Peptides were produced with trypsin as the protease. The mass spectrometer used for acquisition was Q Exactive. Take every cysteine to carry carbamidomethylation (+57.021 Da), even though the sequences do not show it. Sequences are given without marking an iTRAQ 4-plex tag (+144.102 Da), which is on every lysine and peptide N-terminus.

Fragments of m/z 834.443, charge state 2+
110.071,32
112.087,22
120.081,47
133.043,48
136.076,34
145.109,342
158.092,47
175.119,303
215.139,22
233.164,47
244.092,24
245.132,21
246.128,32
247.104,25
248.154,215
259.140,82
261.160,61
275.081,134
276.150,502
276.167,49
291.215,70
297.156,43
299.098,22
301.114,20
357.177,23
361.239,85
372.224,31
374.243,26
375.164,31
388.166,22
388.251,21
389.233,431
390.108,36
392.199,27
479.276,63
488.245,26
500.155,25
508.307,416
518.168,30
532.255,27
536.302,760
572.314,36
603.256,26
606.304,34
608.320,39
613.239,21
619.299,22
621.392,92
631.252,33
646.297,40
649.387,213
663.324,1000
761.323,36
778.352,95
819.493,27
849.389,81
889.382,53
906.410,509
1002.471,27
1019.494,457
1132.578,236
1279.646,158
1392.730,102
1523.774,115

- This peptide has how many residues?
  Its length is 14 residues.

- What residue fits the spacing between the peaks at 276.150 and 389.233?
  The match is leucine or isoleucine (L/I): gap 113.083, residue mass 113.084.

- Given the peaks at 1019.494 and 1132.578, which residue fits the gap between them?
  The spacing of 113.084 matches leucine or isoleucine (L/I), whose residue mass is 113.084.

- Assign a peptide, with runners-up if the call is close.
  MLFLLGADGGCITR
Conf.: 99%

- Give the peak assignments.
  112.087 → imm. R-NH3
120.081 → imm. F
133.043 → imm. C(cam)
145.109 → tag ion
158.092 → y1-NH3
175.119 → y1
215.139 → internal IT
233.164 → internal LF-CO
244.092 → internal GAD
248.154 → a1
259.140 → y2-NH3
261.160 → internal LF
275.081 → internal GGC
276.150 → b1
276.167 → y2
301.114 → internal GADG
357.177 → internal LGAD
361.239 → a2
372.224 → y3-NH3
374.243 → internal LFL
388.166 → internal GGCI
389.233 → b2
390.108 → internal DGGC
508.307 → a3
532.255 → y4-NH3
536.302 → b3
606.304 → y5
621.392 → a4
646.297 → y6-NH3
649.387 → b4
663.324 → y6
761.323 → y7-NH3
778.352 → y7
819.493 → b6
849.389 → y8
889.382 → y9-NH3
906.410 → y9
1002.471 → y10-NH3
1019.494 → y10
1132.578 → y11

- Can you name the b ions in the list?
  b1, b2, b3, b4 and b6.

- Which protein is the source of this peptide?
  NADH-ubiquinone oxidoreductase 75 kDa subunit, mitochondrial (Ndufs1, Q91VD9), residues 544 to 557.

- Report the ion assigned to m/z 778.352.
  m/z 778.352, ion y7, the last 7 residues (DGGCITR), charge 1+.